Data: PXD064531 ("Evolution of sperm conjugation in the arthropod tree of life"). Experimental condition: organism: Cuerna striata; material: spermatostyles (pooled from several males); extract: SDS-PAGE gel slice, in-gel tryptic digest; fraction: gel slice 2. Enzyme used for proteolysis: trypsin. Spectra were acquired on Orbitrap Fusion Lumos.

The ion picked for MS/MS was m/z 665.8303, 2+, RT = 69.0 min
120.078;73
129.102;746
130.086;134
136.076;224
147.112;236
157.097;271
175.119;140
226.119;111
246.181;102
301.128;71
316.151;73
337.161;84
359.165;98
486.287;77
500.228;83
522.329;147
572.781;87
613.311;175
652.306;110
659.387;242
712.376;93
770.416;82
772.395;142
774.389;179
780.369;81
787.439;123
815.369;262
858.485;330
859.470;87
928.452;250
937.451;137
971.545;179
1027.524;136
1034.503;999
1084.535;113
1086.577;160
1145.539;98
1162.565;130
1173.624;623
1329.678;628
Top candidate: APQPYGGWEGIR 90%
Chemical formula: C61H87N17O17
Monoisotopic mass: 1329.6466 Da
Intensity explained: 25%
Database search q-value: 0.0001
Fragment ions: 136.076 -> imm(Y), 175.119 -> y1, 301.128 -> int(GGW), 572.781 -> y10-H2O(2+), 774.389 -> y7, 937.451 -> y8, 1034.503 -> y9, 1145.539 -> y10-NH3, 1162.565 -> y10